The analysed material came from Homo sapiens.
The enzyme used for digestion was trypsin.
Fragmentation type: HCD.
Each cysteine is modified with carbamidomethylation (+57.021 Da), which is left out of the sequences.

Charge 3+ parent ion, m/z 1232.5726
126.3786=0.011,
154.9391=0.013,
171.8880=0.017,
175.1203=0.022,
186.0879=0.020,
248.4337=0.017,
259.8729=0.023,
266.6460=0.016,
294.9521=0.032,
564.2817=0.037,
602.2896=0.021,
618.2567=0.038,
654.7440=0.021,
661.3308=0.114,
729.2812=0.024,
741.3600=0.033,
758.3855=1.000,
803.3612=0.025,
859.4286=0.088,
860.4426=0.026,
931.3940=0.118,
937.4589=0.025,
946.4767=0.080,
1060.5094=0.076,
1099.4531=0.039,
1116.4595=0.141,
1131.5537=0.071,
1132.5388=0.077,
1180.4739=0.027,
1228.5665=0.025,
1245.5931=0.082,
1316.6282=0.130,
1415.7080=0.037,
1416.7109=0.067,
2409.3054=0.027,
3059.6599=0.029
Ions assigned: 758.3855 [y6], 1116.4595 [b12], 1316.6282 [y12], 931.3940 [b10], 661.3308 [y5], 859.4286 [y7], 1245.5931 [y11], 946.4767 [y8], 1060.5094 [y9], 1131.5537 [y10], 1416.7109 [y13 M+1], 1099.4531 [b12-NH3], 618.2567 [int(PGNAYD)], 564.2817 [y4], 1415.7080 [y13], 741.3600 [y6-NH3], 1228.5665 [y11-NH3], 175.1203 [y1], 186.0879 [b2]
Best candidate: GQPGNAYDGAGQPSAAYLSMSQGAVANANSTPPPYER via the M+1 peak - highly likely
Mods: none
Molecular formula: C157H236N46O56S
Calculated mass: 3693.6754 Da
Matched intensity: 84%
From protein: RNA-binding protein 14 (RBM14, Q96PK6)
Taxon: Homo sapiens
Observed mass: 3694.696 Da (M+1 peak)
Stretches of unproven order: G1-Q2, P3-A10, G11-Q12, P13-A24, P34-E36